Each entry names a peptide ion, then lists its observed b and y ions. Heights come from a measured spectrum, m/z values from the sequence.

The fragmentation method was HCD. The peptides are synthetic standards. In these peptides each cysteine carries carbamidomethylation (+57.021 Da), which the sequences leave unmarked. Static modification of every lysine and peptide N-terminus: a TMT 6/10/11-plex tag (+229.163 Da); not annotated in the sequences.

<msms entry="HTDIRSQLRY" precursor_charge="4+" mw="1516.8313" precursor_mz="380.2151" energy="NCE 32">
<data>
  <ion mz="182.081" intensity="0.040" annotation="y1"/>
  <ion mz="184.118" intensity="0.260" annotation="b1 2+"/>
  <ion mz="234.642" intensity="0.030" annotation="b2 2+"/>
  <ion mz="284.835" intensity="0.010" annotation="b5 3+"/>
  <ion mz="292.156" intensity="0.090" annotation="b3 2+"/>
  <ion mz="338.182" intensity="0.060" annotation="y2"/>
  <ion mz="348.698" intensity="0.010" annotation="b4 2+"/>
  <ion mz="367.229" intensity="0.330" annotation="b1"/>
  <ion mz="411.733" intensity="0.070" annotation="y6 2+"/>
  <ion mz="426.748" intensity="0.020" annotation="b5 2+"/>
  <ion mz="446.260" intensity="0.010" annotation="b9 3+"/>
  <ion mz="451.266" intensity="0.100" annotation="y3"/>
  <ion mz="468.277" intensity="1.000" annotation="b2"/>
  <ion mz="525.788" intensity="0.410" annotation="y8 2+"/>
  <ion mz="534.293" intensity="0.030" annotation="b7 2+"/>
  <ion mz="576.312" intensity="0.160" annotation="y9 2+"/>
  <ion mz="579.325" intensity="0.040" annotation="y4"/>
  <ion mz="583.304" intensity="0.110" annotation="b3"/>
  <ion mz="666.357" intensity="0.150" annotation="y5"/>
  <ion mz="696.388" intensity="0.010" annotation="b4"/>
</data>
</msms>

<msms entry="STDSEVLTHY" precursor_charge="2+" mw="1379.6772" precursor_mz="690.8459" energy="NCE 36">
<data>
  <ion mz="317.202" intensity="0.040" annotation="b1"/>
  <ion mz="319.140" intensity="0.400" annotation="y2"/>
  <ion mz="418.250" intensity="0.020" annotation="b2"/>
  <ion mz="420.188" intensity="0.100" annotation="y3"/>
  <ion mz="533.272" intensity="0.280" annotation="y4"/>
  <ion mz="620.309" intensity="0.110" annotation="b4"/>
  <ion mz="632.340" intensity="0.010" annotation="y5"/>
  <ion mz="749.352" intensity="1.000" annotation="b5"/>
  <ion mz="848.420" intensity="0.850" annotation="b6"/>
  <ion mz="961.504" intensity="0.440" annotation="b7"/>
  <ion mz="1062.552" intensity="0.210" annotation="b8"/>
</data>
</msms>

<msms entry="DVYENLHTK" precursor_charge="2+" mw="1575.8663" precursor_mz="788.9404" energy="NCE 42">
<data>
  <ion mz="345.197" intensity="1.000" annotation="b1"/>
  <ion mz="376.276" intensity="0.430" annotation="y1"/>
  <ion mz="444.266" intensity="0.440" annotation="b2"/>
  <ion mz="477.323" intensity="0.570" annotation="y2"/>
  <ion mz="607.329" intensity="0.310" annotation="b3"/>
  <ion mz="614.382" intensity="0.350" annotation="y3"/>
  <ion mz="727.466" intensity="0.080" annotation="y4"/>
  <ion mz="736.371" intensity="0.390" annotation="b4"/>
  <ion mz="841.509" intensity="0.090" annotation="y5"/>
  <ion mz="850.414" intensity="0.650" annotation="b5"/>
  <ion mz="963.498" intensity="0.260" annotation="b6"/>
  <ion mz="970.552" intensity="0.040" annotation="y6"/>
  <ion mz="1100.557" intensity="0.050" annotation="b7"/>
  <ion mz="1133.615" intensity="0.040" annotation="y7"/>
  <ion mz="1201.605" intensity="0.020" annotation="b8"/>
  <ion mz="1232.684" intensity="0.030" annotation="y8"/>
</data>
</msms>